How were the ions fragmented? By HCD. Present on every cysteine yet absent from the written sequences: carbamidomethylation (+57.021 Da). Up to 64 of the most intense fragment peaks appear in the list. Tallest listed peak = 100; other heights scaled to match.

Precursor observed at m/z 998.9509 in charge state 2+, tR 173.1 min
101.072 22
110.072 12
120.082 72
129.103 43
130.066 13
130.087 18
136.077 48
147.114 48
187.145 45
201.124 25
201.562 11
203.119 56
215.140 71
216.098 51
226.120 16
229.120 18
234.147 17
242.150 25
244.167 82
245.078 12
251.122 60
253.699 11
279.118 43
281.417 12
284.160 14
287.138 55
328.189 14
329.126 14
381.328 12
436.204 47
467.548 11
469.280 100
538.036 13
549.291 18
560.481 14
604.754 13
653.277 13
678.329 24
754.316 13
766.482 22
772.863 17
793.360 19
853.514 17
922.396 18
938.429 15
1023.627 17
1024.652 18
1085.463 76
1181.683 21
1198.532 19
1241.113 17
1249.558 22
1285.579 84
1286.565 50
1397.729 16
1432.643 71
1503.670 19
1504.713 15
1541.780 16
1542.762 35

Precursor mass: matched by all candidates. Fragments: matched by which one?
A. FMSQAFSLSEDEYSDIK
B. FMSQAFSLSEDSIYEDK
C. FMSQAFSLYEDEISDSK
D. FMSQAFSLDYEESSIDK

C. b and y ions matched to peaks: 7 for A, 7 for B, 13 for C and 9 for D.

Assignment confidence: 99%
Peak annotations: imm(Q) 101.07, imm(F) 120.08, y1-H2O 129.10, y1-NH3 130.09, imm(Y) 136.08, y1 147.11, y2 234.15, a2 251.12, b2 279.12, int(SQA) 287.14, y4 436.20, y5 549.29, y6 678.33, y7 793.36, y8 922.40, y9 1085.46, y10 1198.53, y11 1285.58, y12 1432.64, y13 1503.67